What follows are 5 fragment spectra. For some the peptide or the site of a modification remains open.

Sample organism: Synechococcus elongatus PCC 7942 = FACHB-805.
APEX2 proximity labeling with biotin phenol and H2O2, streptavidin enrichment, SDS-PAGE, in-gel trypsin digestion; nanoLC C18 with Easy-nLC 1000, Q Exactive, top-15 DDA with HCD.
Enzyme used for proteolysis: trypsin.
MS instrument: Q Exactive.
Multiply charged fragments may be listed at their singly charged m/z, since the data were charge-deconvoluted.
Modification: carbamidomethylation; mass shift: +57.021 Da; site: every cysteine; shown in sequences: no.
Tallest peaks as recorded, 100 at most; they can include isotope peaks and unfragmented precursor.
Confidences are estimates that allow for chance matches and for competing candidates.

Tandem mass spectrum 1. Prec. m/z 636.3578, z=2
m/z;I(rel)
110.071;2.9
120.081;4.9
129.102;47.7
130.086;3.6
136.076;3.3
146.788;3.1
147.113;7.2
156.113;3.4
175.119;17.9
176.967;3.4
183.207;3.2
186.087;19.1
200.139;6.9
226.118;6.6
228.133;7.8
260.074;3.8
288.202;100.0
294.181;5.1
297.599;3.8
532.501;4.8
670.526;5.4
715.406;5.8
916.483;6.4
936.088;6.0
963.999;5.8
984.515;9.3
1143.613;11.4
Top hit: KNLSNAGIADIR (prob. 90%)
Error: +1.3 ppm; Backbone bonds with an ion: 5 of 11; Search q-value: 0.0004; Taxon: Synechococcus elongatus; Neutral mass: 1270.701 Da; Residues the ladder does not order: N2-L3, S4-N5, A6-D10
Peak assignments: 175.119 y1, 288.202 y2, 715.406 y7, 916.483 y9, 1143.613 y11, 984.515 b10, 226.118 b2-NH3, 186.087 NA internal, 200.139 NL-CO internal, 228.133 NL internal

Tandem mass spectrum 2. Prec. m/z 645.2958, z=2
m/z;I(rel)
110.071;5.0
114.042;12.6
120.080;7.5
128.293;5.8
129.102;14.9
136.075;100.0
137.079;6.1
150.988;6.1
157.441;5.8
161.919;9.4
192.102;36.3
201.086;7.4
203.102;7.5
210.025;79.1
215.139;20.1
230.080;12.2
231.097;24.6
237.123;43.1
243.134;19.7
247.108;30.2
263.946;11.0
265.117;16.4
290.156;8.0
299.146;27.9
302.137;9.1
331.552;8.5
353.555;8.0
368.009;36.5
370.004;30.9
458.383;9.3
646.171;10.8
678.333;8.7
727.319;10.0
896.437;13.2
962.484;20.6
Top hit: YTEAVEQFRM[Oxidation] (prob. 60%)
Neutral mass: 1288.577 Da
Peak assignments: 896.437 y7, 265.117 b2, 247.108 b2-H2O, 237.123 a2, 302.137 TEA internal, 120.080 imm. F, 136.075 imm. Y, 137.079 imm. Y+i

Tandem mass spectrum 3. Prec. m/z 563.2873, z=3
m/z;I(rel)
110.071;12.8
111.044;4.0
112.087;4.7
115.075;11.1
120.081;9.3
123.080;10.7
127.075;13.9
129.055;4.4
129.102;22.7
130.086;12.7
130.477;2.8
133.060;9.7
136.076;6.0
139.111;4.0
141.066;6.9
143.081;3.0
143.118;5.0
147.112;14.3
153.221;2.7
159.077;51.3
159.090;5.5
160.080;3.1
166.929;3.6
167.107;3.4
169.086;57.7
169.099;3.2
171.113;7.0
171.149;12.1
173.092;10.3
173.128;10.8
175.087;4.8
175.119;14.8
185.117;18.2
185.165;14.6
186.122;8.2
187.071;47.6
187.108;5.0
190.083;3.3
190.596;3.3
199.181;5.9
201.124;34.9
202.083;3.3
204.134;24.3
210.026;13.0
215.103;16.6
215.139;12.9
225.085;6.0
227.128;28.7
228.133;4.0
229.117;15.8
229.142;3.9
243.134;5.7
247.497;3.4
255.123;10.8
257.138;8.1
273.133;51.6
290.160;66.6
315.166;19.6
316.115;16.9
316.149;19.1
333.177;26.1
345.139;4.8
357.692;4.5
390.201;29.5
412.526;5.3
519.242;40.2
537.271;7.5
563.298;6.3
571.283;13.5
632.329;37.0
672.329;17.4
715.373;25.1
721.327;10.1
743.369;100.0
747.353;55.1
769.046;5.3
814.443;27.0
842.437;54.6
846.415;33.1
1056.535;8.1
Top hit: LREGDTAVVDIGEEGK (prob. 99%)
Error: -1.4 ppm; Backbone bonds with an ion: 10 of 15; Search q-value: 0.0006; Neutral mass: 1686.840 Da; Residues the ladder does not order: L1-D5, G12-E13
Peak assignments: 147.112 y1, 204.134 y2, 333.177 y3, 519.242 y5, 632.329 y6, 747.353 y7, 846.415 y8, 571.283 b5, 672.329 b6, 743.369 b7, 842.437 b8, 1056.535 b10, 129.102 y1-H2O, 130.086 y1-NH3, 186.122 y2-H2O, 187.108 y2-NH3, 315.166 y3-H2O, 316.149 y3-NH3, 715.373 a7, 814.443 a8, 316.115 GEE internal, 345.139 GDTA internal, 112.087 imm. R-NH3

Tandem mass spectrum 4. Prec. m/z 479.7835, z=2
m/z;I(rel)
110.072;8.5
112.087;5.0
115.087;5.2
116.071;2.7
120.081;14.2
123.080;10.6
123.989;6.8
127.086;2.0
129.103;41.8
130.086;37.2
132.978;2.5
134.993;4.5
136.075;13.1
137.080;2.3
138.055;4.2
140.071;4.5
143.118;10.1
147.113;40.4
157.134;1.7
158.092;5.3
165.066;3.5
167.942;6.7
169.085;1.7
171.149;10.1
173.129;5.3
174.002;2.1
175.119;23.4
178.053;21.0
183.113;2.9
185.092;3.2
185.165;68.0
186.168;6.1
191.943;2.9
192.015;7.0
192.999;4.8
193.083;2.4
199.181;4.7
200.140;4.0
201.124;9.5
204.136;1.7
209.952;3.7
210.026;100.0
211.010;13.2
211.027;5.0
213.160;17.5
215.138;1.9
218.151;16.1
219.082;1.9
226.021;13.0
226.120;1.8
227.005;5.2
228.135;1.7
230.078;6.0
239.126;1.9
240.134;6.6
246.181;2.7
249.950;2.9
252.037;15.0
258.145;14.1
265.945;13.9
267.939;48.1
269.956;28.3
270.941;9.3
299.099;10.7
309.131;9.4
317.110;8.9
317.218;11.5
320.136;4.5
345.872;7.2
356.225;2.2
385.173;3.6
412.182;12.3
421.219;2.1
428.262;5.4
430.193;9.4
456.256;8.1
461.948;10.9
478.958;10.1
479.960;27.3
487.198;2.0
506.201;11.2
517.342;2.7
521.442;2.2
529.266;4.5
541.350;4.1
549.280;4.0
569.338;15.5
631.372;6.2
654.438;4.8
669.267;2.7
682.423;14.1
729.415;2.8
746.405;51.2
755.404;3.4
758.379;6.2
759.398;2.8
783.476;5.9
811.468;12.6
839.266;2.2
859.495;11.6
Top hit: VLDNSLVAK (prob. 99%)
Error: +3.1 ppm; Backbone bonds with an ion: 8 of 8; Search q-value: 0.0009; Taxon: Synechococcus elongatus; Neutral mass: 957.552 Da; Residues the ladder does not order: none
Peak assignments: 147.113 y1, 218.151 y2, 317.218 y3, 517.342 y5, 631.372 y6, 746.405 y7, 859.495 y8, 213.160 b2, 529.266 b5, 129.103 y1-H2O, 130.086 y1-NH3, 200.140 y2-H2O, 201.124 y2-NH3, 185.165 a2, 299.099 DNS-H2O internal, 317.110 DNS internal, 430.193 LDNS internal, 186.168 a2+i

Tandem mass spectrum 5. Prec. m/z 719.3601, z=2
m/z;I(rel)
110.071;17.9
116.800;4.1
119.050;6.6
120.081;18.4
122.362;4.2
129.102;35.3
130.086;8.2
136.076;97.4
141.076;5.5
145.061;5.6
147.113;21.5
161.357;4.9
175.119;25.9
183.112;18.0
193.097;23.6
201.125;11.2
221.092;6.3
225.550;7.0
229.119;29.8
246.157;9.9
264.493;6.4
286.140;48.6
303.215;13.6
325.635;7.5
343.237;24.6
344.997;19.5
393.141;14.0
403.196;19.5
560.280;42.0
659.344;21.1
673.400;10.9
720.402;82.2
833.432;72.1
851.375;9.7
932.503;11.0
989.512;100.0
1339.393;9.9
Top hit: LDGYGVCQELRK (prob. 99%)
Error: -1.8 ppm; Backbone bonds with an ion: 8 of 11; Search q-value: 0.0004; Neutral mass: 1436.706 Da; Residues the ladder does not order: L1-D2, Q8-L10
Peak assignments: 147.113 y1, 303.215 y2, 673.400 y5, 833.432 y6, 932.503 y7, 989.512 y8, 229.119 b2, 286.140 b3, 129.102 y1-H2O, 130.086 y1-NH3, 201.125 a2, 193.097 GY-CO internal, 221.092 GY internal, 393.141 DGYG internal, 136.076 imm. Y